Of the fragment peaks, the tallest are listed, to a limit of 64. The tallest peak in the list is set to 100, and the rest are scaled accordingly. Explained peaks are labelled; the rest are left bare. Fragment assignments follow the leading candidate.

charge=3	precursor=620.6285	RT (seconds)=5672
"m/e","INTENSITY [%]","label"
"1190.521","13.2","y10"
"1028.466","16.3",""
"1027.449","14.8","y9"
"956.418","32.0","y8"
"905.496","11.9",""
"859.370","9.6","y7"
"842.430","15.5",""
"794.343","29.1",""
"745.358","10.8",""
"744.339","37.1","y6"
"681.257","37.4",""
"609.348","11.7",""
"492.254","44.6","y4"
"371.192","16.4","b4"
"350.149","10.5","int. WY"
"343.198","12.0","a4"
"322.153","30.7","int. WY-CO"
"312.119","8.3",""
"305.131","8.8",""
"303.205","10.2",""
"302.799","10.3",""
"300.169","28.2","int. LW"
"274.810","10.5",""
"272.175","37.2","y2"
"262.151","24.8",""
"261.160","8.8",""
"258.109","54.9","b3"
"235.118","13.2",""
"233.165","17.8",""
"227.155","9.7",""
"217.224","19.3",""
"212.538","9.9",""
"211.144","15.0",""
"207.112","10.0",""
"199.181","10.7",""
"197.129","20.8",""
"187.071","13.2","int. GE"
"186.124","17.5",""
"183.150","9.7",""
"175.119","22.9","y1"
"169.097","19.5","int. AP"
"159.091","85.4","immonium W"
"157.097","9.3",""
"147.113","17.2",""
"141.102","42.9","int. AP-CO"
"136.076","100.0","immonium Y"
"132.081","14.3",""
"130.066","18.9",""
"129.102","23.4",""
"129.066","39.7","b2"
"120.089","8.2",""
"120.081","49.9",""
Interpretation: AGEILWYAPDHDYGPR (confidence 99%)
Modifications: none
Elemental formula: C86H118N22O25
Error: -0.1 ppm
Intensity explained: 57%
Bond coverage: 11 of 15
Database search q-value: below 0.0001
Organism: Proteus mirabilis
Residues the ladder does not order: A1-G2, L5-W6, H11-D12, Y13-G14

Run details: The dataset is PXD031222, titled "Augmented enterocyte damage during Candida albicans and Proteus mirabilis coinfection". The study's record names Candida albicans and Proteus mirabilis HI4320. Experimental condition: strain: HI4320; medium: KBM cell culture medium; treatment: none (unconditioned medium); time: 5 h. Proteins were digested with trypsin. Instrument | Q Exactive HF.